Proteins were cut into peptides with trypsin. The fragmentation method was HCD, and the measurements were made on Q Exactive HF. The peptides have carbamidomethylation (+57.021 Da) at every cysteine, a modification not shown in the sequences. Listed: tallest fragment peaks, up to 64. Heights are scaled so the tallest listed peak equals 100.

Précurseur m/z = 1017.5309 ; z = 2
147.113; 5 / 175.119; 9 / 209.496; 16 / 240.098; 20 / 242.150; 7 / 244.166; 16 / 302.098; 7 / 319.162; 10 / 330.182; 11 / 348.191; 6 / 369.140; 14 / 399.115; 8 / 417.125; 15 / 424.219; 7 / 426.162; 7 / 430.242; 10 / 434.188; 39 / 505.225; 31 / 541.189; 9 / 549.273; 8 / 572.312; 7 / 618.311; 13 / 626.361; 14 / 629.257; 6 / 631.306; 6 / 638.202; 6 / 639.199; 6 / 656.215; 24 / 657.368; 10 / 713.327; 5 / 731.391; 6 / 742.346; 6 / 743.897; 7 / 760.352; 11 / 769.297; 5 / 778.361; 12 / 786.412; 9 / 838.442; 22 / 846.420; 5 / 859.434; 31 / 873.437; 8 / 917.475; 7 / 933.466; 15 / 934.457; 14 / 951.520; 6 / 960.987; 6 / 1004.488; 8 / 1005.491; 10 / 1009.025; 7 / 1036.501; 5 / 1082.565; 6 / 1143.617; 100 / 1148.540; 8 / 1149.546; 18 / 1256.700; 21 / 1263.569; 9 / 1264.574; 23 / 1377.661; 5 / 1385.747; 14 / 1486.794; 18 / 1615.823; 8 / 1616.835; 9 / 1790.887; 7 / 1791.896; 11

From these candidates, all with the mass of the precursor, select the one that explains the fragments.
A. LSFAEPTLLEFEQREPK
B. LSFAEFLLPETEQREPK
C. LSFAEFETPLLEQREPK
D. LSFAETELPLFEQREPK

Pick D, LSFAETELPLFEQREPK. b and y ions with a match: 12 for A, 11 for B, 11 for C and 16 for D.

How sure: 99%
Interpreted peaks: 147.113 (y1); 244.166 (y2); 330.182 (b3-H2O); 348.191 (b3); 572.312 (y9^2); 631.306 (b6-H2O); 657.368 (y5); 743.897 (y12^2); 760.352 (b7-H2O); 778.361 (b7); 786.412 (y6); 873.437 (b8-H2O); 917.475 (y15^2); 960.987 (y16^2); 1009.025 (prec-NH3^2); 1143.617 (y9); 1256.700 (y10); 1385.747 (y11); 1486.794 (y12); 1615.823 (y13); 1616.835 (y13 isotope); 1790.887 (b15); 1791.896 (b15 isotope)